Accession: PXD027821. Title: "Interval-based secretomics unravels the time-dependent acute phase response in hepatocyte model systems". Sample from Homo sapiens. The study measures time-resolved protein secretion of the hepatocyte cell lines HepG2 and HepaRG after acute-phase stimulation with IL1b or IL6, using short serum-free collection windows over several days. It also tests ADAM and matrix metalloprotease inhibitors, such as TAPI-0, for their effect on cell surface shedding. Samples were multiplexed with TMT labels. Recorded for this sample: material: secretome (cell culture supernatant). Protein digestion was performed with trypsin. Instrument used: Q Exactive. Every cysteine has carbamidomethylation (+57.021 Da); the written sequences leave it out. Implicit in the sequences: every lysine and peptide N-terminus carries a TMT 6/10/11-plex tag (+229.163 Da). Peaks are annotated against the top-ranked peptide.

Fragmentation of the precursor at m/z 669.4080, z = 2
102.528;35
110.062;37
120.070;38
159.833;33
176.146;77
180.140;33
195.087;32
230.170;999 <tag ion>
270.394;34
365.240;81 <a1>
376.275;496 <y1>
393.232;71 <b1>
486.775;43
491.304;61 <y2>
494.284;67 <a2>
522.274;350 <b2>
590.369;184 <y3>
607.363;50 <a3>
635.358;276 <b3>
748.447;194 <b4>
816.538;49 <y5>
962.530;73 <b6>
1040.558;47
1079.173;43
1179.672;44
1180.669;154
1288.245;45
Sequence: YELIVDK (prob. 99%)
Mods: only the fixed ones; Molecular formula: C57[13C]8H106N10[15N]2O17; Calculated monoisotopic mass: 1336.8008 Da; Mass error: +0.5 ppm; Source protein: Laminin subunit alpha-4 (LAMA4, Q16363); Protein's organism: Homo sapiens; Residues whose order the peaks leave open: none